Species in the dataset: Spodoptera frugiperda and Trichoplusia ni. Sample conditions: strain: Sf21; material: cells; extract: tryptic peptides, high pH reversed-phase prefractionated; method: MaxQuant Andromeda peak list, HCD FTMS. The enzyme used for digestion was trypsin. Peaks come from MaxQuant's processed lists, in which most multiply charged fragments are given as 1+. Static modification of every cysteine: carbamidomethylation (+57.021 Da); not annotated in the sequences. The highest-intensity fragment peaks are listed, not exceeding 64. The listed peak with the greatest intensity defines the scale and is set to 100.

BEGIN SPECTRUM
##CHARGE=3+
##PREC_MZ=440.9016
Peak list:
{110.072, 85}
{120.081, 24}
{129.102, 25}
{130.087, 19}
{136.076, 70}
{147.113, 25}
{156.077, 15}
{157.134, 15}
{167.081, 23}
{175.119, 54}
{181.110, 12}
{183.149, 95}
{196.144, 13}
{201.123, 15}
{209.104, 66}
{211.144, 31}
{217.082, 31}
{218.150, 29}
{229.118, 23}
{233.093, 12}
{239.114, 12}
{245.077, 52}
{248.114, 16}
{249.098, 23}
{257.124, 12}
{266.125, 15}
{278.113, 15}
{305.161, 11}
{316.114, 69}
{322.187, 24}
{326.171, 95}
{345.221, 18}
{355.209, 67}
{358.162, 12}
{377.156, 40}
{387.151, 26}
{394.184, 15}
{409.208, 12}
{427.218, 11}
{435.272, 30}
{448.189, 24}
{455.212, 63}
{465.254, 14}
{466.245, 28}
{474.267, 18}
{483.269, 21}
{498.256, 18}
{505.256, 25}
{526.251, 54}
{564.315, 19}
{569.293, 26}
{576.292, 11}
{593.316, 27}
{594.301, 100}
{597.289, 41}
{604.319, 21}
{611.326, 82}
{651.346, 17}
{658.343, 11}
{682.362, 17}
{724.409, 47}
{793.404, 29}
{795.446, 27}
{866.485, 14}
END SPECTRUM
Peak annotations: 147.113: y1 +K; 218.150: y2 +A; 355.209: y3 +H; 483.269: y4 +Q; 611.326: y5 +Q; 724.409: y6 +I; 795.446: y7 +A; 866.485: y8 +A; 211.144: b2 +PL; 326.171: b3 +D; 455.212: b4 +E; 526.251: b5 +A; 597.289: b6 +A; 129.102: y1-H2O; 130.087: y1-NH3; 201.123: y2-NH3; 465.254: y4-H2O; 466.245: y4-NH3; 594.301: y5-NH3; 183.149: a2; 427.218: a4; 498.256: a5; 569.293: a6; 181.110: HA-CO internal; 209.104: HA internal; 217.082: DE-CO internal; 229.118: LD internal; 245.077: DE internal; 257.124: QQ internal; 266.125: QH internal; 316.114: DEA internal; 358.162: LDE internal; 387.151: DEAA internal; 394.184: QQH internal; 110.072: H immonium
Proposed peptide: PLDEAAIQQHAK
Estimated probability: 90%
Not ruled out: LDPEARTSLYR (5%)
Modifications: none
Matched intensity: 68%
Bond coverage: 10 of 11
Order taken from the database: P1-L2